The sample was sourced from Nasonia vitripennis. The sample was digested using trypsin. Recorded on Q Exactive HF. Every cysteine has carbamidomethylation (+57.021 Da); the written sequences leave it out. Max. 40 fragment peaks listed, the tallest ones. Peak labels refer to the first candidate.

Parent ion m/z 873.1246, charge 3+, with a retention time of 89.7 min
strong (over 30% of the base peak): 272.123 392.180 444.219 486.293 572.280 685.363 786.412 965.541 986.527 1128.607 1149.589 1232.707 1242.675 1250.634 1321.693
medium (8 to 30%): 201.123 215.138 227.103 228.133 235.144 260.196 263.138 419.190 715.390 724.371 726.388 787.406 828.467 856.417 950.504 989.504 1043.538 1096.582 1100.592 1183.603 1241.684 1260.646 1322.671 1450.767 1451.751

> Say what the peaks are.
{"986.527": "y9", "444.219": "y4", "786.412": "y7", "685.363": "y6", "1149.589": "y10", "572.280": "y5", "272.123": "b3", "1250.634": "y11", "1321.693": "y12", "228.133": "int LN", "201.123": "int VT", "856.417": "y8-NH3", "1450.767": "b14-H2O", "1183.603": "b11", "215.138": "int TL", "1043.538": "y19++", "726.388": "b14-NH3++", "1451.751": "b14-NH3", "419.190": "b4"}

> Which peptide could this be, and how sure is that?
{"AAEFLNVTVHTLATYLSTLQGPDR": "99%"}

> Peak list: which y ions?
y4, y5, y6, y7, y9, y10, y11, y12 and y19.

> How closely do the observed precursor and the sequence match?
The expected m/z is 873.1255, making the error -1.1 ppm.

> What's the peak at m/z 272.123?
The peak at m/z 272.123 comes from b3, that is, the first 3 residues (AAE), charge 1+.